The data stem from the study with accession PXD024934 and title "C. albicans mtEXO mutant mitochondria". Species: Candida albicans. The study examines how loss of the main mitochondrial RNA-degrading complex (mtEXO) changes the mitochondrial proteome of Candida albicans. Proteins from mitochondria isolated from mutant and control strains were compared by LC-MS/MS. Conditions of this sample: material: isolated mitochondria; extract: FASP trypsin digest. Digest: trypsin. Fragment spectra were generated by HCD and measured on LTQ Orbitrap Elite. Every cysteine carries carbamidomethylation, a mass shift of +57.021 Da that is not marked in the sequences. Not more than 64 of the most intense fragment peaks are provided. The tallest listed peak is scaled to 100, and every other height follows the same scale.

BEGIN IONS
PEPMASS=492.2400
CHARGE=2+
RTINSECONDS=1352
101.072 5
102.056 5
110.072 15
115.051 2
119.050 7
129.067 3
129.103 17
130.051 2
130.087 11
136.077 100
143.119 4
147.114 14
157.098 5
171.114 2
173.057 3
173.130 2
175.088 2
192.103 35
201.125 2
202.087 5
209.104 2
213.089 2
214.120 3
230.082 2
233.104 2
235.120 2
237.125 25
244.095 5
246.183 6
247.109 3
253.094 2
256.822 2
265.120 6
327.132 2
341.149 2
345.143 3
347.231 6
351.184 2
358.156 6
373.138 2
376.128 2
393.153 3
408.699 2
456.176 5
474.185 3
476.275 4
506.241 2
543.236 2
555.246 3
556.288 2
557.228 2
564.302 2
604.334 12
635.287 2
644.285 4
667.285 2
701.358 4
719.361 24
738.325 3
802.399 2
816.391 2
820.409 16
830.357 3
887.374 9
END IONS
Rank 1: YTDGAETVK
Posterior probability: 0.99
Mods: none; Formula: C42H66N10O17; Theoretical neutral mass: 982.4607 Da; Precursor error: +4.8 ppm; Bond coverage: 7 of 8; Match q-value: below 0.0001; Source protein: Uncharacterized protein (CAALFM_C111200WA, A0A1D8PF42); Protein's organism: Candida albicans
Annotated peaks: 101.072 [internal-GA-CO]; 102.056 [E immonium]; 129.067 [internal-GA]; 129.103 [y1-H2O]; 130.087 [y1-NH3]; 136.077 [Y immonium]; 147.114 [y1]; 173.057 [internal-DG]; 173.130 [internal-TV-CO]; 201.125 [internal-TV]; 237.125 [a2]; 244.095 [internal-DGA]; 246.183 [y2]; 247.109 [b2-H2O]; 265.120 [b2]; 345.143 [internal-TDGA]; 347.231 [y3]; 373.138 [internal-DGAE]; 476.275 [y4]; 604.334 [y6]; 719.361 [y7]; 802.399 [y8-H2O]; 820.409 [y8]